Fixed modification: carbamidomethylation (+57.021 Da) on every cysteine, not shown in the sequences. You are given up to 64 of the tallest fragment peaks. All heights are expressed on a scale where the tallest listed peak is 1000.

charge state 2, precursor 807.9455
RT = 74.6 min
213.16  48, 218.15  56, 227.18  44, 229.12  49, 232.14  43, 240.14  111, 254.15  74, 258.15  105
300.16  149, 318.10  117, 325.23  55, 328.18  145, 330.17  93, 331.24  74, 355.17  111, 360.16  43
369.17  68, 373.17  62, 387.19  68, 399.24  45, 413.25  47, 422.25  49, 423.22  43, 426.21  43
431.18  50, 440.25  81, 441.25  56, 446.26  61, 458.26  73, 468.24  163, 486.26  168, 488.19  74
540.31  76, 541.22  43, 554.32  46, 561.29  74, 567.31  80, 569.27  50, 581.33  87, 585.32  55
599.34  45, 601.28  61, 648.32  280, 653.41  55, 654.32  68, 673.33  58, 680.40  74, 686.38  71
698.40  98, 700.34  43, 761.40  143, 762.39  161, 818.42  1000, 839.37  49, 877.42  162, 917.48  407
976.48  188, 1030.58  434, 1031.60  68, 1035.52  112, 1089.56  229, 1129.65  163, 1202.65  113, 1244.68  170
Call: VGTLDVLVGLSDDLAK - 90%
Mods: none
Elemental formula: C71H123N17O25
Backbone bonds with an ion: 12 of 15
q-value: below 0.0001
Peak annotations: 218.15 y(2); 331.24 y(3); 446.26 y(4); 561.29 y(5); 648.32 y(6); 761.40 y(7); 818.42 y(8); 917.48 y(9); 1030.58 y(10); 1129.65 y(11); 1244.68 y(12); 258.15 b(3); 486.26 b(5); 585.32 b(6); 698.40 b(7); 240.14 b(3)-H2O; 468.24 b(5)-H2O; 567.31 b(6)-H2O; 680.40 b(7)-H2O; 300.16 int. DLA; 328.18 int. LDV; 373.17 int. GLSD; 387.19 int. GTLD; 431.18 int. LSDD

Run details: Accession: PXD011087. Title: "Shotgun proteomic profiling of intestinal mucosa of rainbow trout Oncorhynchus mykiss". This one is from Oncorhynchus mykiss. Rainbow trout were bath-exposed to Yersinia ruckeri biotype 1 (CSF007-82) or biotype 2 (A7959-11), or mock-exposed to sterile broth, and the posterior intestinal mucosa was sampled to profile proteome changes. Pools of three fish form three biological replicates per group; these runs are the information-dependent acquisition runs at 3 days post exposure. Conditions of this sample: material: posterior intestinal mucosa; treatment: Yersinia ruckeri biotype 1 (CSF007-82) bath exposure; time: 3 days post exposure; extract: FASP tryptic digest. Enzyme: trypsin. Recorded on TripleTOF 5600.